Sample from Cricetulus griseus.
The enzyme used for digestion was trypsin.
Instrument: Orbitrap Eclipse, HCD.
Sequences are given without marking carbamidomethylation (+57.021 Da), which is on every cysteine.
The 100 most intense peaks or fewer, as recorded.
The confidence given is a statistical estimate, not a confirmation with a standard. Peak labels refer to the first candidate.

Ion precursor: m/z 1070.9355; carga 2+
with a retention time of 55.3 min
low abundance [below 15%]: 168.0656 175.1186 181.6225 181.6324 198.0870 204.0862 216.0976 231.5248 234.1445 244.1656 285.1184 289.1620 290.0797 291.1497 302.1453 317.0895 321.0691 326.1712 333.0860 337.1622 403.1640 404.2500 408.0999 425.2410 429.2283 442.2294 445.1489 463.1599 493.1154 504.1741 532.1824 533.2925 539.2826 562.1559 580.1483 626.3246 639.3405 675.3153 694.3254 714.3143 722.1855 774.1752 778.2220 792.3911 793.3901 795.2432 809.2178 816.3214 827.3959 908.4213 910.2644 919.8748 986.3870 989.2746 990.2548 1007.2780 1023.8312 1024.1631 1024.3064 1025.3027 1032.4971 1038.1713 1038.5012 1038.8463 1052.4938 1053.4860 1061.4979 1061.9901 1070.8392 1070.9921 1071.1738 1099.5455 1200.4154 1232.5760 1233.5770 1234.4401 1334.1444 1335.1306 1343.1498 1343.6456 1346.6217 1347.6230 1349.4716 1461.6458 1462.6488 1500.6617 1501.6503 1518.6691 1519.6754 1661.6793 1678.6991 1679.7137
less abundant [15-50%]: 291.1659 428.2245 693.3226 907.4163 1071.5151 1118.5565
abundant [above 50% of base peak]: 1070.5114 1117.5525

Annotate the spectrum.
mz,ion
234.14,y2 +SK
291.17,y3 +G
404.25,y4 +I
533.29,y5 +E
693.32,y6 +C
792.39,y7 +V
907.42,y8 +D
1117.55,y10 +PI
1232.58,y11 +D
1346.62,y12 +N
1461.65,y13 +D
1518.67,y14 +G
1678.70,y15 +C
919.87,y16++ +C
216.10,b2 +NT
463.16,b4 +SC
795.24,b7 +CGD
1024.31,b9 +ND
1234.44,b11 +PI
1349.47,b12 +D
675.32,y6-H2O
1099.55,y10-H2O
1500.66,y14-H2O
1661.68,y15-NH3
198.09,b2-H2O
285.12,b3-H2O
445.15,b4-H2O
1007.28,b9-NH3
290.08,int. CE
321.07,int. CC
326.17,int. DPI
333.09,int. CGD
403.16,int. CEI
408.10,int. SCC
425.24,int. PIDV
493.12,int. CCGD
504.17,int. DVCE
714.31,int. PIDVCE
694.33,y6 isotope
793.39,y7 isotope
908.42,y8 isotope
1025.30,b9 isotope
1118.56,y10 isotope
1233.58,y11 isotope
1347.62,y12 isotope
1462.65,y13 isotope
1519.68,y14 isotope
1679.71,y15 isotope

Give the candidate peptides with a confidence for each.
1) NTSCCGDNDPIDVCEIGSK [0.99]

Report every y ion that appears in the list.
y2, y3, y4, y5, y6, y7, y8, y10, y11, y12, y13, y14, y15 and y16.

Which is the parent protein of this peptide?
inorganic diphosphatase (LOC100756805, A0A8C2M1F1), residues 153 to 171 (not unique: other genes encoding it, 1).

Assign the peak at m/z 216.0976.
That peak, m/z 216.0976, is b2: the first 2 residues (NT), charge 1+.